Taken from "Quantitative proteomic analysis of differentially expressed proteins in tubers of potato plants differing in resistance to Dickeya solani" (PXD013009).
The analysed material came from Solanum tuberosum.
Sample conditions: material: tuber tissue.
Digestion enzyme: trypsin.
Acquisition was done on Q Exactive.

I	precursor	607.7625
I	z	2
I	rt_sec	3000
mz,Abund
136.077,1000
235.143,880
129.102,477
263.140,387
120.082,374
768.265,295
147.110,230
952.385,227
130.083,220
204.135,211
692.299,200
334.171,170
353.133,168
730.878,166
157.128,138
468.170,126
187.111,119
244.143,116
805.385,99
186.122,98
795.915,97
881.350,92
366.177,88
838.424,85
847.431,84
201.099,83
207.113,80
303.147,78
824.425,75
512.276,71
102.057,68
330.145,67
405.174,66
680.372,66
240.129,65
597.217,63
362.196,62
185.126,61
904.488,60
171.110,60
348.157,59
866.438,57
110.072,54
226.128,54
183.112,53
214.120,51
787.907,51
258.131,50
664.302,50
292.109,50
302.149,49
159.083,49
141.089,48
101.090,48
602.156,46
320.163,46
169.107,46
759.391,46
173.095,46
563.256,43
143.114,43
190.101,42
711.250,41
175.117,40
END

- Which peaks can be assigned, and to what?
  y1-H2O = 129.102, imm Y = 136.077, y1 = 147.110, y2-H2O = 186.122, y2-NH3 = 187.111, y2 = 204.135, a2 = 235.143, b2 = 263.140, b3 = 334.171, y3 = 353.133, y6 = 711.250, y7 = 768.265, y8 = 881.350, y9 = 952.385

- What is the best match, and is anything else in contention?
  YVAIGNEDC(+45.99)GK
Conf.: 0.99
Likely interfering peptide: YRENELLTLRGDGTGK, 3+, precursor 607.99. Ions: b4 = 563.256, b5 = 692.299, b6 = 805.385, y9 = 904.488